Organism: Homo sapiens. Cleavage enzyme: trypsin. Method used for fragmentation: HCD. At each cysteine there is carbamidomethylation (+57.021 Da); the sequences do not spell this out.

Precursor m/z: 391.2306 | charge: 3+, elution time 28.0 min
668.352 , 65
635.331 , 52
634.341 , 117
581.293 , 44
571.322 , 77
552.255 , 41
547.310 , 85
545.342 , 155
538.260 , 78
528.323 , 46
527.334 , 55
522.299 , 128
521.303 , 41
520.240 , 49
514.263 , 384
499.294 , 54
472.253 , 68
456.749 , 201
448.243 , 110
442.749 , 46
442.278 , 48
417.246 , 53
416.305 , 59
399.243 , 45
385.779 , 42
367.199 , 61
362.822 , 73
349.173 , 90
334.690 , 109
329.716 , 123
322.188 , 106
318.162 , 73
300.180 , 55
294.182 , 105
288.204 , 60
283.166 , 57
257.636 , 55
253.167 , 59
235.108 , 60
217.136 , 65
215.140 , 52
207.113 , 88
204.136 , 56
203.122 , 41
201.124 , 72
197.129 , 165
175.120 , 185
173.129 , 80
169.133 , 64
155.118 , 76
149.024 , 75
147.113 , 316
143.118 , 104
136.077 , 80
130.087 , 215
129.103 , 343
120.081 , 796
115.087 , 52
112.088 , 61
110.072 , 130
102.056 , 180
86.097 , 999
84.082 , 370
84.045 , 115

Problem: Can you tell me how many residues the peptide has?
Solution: Residue count: 9.

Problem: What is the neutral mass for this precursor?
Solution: M = (m/z − 1.00728) × 3 = 1170.670 Da.

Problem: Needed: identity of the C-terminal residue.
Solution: That is lysine (K).

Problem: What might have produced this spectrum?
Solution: LREDLERLK (90%); else ERVELEKLR (10%)
Another sequence also explains some of the peaks.

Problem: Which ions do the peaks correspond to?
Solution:
* 86.097 = Imm-L/I
* 514.263 = b4
* 84.082 = Imm-K-17
* 129.103 = y1-18
* 147.113 = y1
* 130.087 = y1-17
* 456.749 = b7(2+)
* 102.056 = Imm-E
* 545.342 = y4
* 329.716 = y5(2+)
* 84.045 = Imm-E-18
* 112.088 = Imm-R-17
* 253.167 = b2-17
* 257.636 = b4(2+)
* 527.334 = y4-18
* 442.749 = y7-18(2+)

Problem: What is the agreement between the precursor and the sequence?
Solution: m/z (calc) = 391.2313; error = -1.8 ppm.

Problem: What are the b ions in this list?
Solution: b4 and b7.

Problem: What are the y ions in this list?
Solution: y1, y4 and y5.